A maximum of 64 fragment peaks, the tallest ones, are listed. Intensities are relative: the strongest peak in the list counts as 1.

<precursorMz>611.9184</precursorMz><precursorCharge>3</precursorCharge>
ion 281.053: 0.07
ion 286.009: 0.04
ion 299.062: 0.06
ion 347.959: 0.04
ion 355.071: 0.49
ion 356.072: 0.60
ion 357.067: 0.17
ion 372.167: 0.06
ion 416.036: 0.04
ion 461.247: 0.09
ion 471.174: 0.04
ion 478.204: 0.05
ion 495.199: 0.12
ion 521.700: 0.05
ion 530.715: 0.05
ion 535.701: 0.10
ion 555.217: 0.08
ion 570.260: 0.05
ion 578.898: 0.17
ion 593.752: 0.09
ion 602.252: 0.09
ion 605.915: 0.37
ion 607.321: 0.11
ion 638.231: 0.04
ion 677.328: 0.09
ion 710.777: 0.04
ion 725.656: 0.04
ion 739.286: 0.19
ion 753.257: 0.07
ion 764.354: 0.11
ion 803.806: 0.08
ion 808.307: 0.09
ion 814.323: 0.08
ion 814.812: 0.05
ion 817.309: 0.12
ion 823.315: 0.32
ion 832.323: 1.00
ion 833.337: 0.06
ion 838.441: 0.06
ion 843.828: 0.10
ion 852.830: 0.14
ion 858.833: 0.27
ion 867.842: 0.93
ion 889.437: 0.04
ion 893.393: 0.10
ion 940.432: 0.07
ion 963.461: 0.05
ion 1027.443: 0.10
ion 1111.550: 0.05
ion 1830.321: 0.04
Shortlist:
* VAGEGSSVSEESSEAQSR + a calcium ion in place of two protons (+37.947 Da) (site open)	90%
Observed mass: 1832.733 Da
Peak annotations:
  461.25 y(4)
  555.22 y(16)^3
  570.26 b(7)-18
  578.90 y(17)^3
  605.92 parent-18^3
  677.33 y(6)
  710.78 y(13)^2
  739.29 y(14)^2
  764.35 y(7)
  803.81 y(15)^2
  823.32 y(16)-18^2
  832.32 y(16)^2
  858.83 y(17)-18^2
  867.84 y(17)^2
  893.39 y(8)

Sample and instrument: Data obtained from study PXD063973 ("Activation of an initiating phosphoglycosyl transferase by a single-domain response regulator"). Sampled organism(s): Myxococcus xanthus DK 1622. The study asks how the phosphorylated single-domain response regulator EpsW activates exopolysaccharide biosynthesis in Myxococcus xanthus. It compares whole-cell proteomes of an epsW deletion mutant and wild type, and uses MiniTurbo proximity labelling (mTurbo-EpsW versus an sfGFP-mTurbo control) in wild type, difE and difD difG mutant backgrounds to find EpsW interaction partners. Experimental condition: strain: DK1622 background; material: cells. Cleaved with trypsin. Fragmentation was carried out by HCD, with Orbitrap Exploris 480 as the instrument.